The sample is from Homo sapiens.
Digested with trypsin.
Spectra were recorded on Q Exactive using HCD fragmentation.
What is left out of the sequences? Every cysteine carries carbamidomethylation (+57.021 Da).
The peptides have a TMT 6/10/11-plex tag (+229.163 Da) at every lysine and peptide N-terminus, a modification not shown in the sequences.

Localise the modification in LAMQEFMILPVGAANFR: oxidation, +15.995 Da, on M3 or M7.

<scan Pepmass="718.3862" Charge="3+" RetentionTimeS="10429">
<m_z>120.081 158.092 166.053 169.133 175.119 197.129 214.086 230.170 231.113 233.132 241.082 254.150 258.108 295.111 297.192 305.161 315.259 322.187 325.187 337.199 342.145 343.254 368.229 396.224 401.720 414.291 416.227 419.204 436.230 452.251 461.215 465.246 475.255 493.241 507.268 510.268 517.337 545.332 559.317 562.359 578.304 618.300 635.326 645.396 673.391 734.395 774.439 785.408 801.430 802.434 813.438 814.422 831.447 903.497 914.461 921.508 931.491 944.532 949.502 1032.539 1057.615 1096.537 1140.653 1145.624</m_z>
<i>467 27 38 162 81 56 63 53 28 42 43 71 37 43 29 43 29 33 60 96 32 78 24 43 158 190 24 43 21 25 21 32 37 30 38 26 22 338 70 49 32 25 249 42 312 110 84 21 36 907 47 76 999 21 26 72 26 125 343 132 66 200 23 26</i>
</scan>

M7, not M3, is consistent with b3 at 545.332, b5 at 802.434 and b6 at 949.502. With the modification at M7, the peptide reads LAMQEFM[+15.9949]ILPVGAANFR.

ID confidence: very high, 99%
Peak annotations:
120.081: immonium F
158.092: y1-NH3
169.133: int(PV-CO)
175.119: y1
197.129: int(PV)
230.170: intact tag
254.150: int(PVG)
258.108: int(QE)
295.111: int(FM[+15.9949])
305.161: y2-NH3
315.259: a1
322.187: y2
325.187: int(PVGA)
343.254: b1
396.224: int(PVGAA)
414.291: b2
416.227: y8^2
419.204: y3-NH3
436.230: y3
507.268: y4
510.268: int(PVGAAN)
517.337: a3
545.332: b3
578.304: y5
618.300: y6-NH3
635.326: y6
645.396: a4
673.391: b4
734.395: y7
774.439: a5
785.408: b5-NH3
802.434: b5
814.422: y8-NH3
831.447: y8
921.508: a6
931.491: b6-H2O
944.532: y9
949.502: b6
1032.539: b7-CH4SO
1057.615: y10
1096.537: b7
1140.653: y11-CH4SO
1145.624: b8-CH4SO